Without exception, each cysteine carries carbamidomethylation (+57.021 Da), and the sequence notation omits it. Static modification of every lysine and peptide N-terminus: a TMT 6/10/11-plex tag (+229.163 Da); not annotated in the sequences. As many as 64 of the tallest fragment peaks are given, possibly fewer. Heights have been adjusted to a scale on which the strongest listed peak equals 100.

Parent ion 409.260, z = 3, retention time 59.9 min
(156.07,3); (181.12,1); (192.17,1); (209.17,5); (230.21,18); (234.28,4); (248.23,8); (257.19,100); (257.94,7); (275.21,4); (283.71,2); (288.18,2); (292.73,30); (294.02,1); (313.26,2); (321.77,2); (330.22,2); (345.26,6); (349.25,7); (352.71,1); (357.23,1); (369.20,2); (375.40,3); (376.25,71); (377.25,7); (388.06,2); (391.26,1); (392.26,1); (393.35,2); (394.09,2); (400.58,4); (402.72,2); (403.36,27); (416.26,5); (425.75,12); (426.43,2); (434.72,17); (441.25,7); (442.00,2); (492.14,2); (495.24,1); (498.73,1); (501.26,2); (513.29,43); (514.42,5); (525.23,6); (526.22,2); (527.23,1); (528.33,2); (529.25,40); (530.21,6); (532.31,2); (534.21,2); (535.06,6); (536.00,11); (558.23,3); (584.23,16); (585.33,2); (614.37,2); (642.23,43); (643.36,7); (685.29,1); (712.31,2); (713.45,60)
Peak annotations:
376.25  y1 +K
513.29  y2 +H
257.19  y2^2
584.23  y3 +A
292.73  y3^2
349.25  y4^2 +L
441.25  y6^2 +AL
345.26  b1 +D
416.26  b2 +A
529.25  b3 +L
642.23  b4 +L
321.77  b4^2
713.45  b5 +A
425.75  b6^2 +H
403.36  parent-H2O^3
377.25  y1 iso1
514.42  y2 iso1
530.21  b3 iso1
585.33  y3 iso1
643.36  b4 iso1
First choice: DALLAHK, 99%
Share of listed intensity explained: 77%
Bonds covered: 6 of 6
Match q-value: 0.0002
Source protein: tRNA pseudouridine(55) synthase (PAPYR_1511, A0ABQ8UVR5)
Position in protein: 429-435
Species: Paratrimastix pyriformis
Measured neutral mass: 1224.758 Da
Stretches of unproven order: none

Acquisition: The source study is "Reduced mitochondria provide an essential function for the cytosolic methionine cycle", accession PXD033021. This sample is of Paratrimastix pyriformis origin. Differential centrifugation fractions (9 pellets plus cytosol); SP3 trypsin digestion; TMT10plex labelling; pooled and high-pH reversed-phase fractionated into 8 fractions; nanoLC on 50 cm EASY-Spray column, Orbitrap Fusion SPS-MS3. Sample conditions: material: cells; tmt channels: differential centrifugation subcellular fractions (LOPIT). Cleaved with trypsin. Instrument: Orbitrap Fusion; fragmentation: CID. MS2 resolution: low (0.5 m/z tolerance).